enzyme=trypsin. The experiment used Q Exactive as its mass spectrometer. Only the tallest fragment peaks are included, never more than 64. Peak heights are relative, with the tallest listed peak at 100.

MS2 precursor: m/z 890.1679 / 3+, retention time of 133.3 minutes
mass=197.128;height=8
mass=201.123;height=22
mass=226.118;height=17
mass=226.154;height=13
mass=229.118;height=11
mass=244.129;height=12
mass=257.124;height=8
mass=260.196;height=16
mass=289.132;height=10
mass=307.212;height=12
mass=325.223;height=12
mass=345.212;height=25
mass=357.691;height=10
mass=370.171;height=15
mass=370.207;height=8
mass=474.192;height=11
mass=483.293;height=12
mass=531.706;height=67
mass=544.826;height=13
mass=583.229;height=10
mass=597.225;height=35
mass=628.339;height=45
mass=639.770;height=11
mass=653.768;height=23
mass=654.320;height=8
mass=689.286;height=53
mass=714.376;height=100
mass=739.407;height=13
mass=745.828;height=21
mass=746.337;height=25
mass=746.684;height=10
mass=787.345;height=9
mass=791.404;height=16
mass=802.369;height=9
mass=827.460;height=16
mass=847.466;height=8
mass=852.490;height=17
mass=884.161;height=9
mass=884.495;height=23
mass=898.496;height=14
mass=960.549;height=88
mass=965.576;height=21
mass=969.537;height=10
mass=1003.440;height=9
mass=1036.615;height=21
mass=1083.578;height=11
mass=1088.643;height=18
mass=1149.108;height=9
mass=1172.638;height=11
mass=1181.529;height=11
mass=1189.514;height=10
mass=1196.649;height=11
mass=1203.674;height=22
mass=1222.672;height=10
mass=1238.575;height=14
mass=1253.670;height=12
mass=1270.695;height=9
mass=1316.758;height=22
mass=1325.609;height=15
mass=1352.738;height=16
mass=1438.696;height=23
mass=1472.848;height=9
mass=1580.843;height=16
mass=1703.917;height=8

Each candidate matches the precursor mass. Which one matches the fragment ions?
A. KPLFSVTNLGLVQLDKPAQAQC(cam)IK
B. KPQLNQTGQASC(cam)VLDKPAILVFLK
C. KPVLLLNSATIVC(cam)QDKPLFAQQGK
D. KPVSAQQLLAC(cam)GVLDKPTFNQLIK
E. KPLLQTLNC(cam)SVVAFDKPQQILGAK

D = KPVSAQQLLAC(cam)GVLDKPTFNQLIK. Count the b and y ions that match: 3 for A, 3 for B, 4 for C, 22 for D and 2 for E.

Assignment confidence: 0.99
Ions assigned: b(2) at 226.154, y(2) at 260.196, b(3)-H2O at 307.212, b(3) at 325.223, b(7)++ at 370.207, b(5) at 483.293, y(9)++ at 544.826, b(7) at 739.407, y(23)+++ at 847.466, b(8) at 852.490, p-H2O+++ at 884.161, p-NH3+++ at 884.495, y(8) at 960.549, b(9) at 965.576, b(10) at 1036.615, y(9) at 1088.643, y(21)++ at 1172.638, b(11) at 1196.649, y(10) at 1203.674, b(12) at 1253.670, y(23)++ at 1270.695, y(11) at 1316.758, b(13) at 1352.738, y(13) at 1472.848, b(15) at 1580.843, y(15) at 1703.917